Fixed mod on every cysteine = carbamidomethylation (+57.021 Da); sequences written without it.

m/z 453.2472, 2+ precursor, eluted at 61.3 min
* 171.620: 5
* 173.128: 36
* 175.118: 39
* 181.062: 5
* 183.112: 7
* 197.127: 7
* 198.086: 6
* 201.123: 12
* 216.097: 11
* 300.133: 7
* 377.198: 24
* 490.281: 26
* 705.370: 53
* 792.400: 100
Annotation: 175.118 [y1 +R], 377.198 [y3 +AM], 490.281 [y4 +L], 705.370 [y6 +SQ], 792.400 [y7 +S], 201.123 [b2 +IS], 183.112 [b2-H2O], 173.128 [a2], 198.086 [internal SQ-H2O], 216.097 [internal SQ]
Candidates, best first:
1. ISSQLAMR (0.98)
Modifications: none | Chemical formula: C37H68N12O12S | Mass error: -0.2 ppm | Intensity explained: 93% | Bonds covered: 5 of 7 | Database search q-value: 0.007 | Precursor neutral mass: 904.480 Da | Residues whose order the peaks leave open: S3-Q4, A6-M7

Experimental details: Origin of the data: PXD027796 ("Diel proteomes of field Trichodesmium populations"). Digestion protease: trypsin. MS used: Q Exactive HF.